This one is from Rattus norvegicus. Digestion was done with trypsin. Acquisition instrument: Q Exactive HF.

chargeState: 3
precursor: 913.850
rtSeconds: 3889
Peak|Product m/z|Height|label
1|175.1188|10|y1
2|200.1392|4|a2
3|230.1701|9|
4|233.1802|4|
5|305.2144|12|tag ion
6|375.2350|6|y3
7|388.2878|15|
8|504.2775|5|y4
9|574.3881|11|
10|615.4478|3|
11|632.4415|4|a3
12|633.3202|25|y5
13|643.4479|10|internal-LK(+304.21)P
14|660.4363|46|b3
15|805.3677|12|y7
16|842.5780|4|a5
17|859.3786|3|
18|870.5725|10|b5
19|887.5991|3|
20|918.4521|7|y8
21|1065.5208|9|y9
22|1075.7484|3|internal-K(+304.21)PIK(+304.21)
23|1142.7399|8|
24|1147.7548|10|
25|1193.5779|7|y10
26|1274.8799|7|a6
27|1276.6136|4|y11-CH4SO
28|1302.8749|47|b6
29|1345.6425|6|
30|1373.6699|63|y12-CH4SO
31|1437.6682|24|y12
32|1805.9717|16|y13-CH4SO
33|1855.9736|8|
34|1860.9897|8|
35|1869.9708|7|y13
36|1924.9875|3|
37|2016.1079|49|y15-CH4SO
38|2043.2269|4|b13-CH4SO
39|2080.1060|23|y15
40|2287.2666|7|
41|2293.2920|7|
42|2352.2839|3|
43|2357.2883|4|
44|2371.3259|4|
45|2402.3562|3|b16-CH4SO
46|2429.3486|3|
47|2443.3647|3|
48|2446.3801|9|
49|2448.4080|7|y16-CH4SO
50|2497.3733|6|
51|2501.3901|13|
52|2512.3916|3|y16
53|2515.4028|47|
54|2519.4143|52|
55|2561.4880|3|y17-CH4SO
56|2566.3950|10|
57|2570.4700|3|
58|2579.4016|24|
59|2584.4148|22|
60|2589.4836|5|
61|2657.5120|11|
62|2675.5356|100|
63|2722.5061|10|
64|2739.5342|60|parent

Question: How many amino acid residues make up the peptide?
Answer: 18 residues long.

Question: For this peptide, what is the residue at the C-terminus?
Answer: Arginine [R].

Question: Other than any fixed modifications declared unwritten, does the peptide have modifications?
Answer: Yes, this peptide has a TMTpro tag on K3, a TMTpro tag on K6 and oxidation on M8.

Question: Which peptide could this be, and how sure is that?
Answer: NLK(+304.21)PIK(+304.21)PM(+15.99)QFLGDEETVR, probability 0.95

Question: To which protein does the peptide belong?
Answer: Phosphoglycerate mutase 1 (Pgam1, P25113), residues 223 to 240.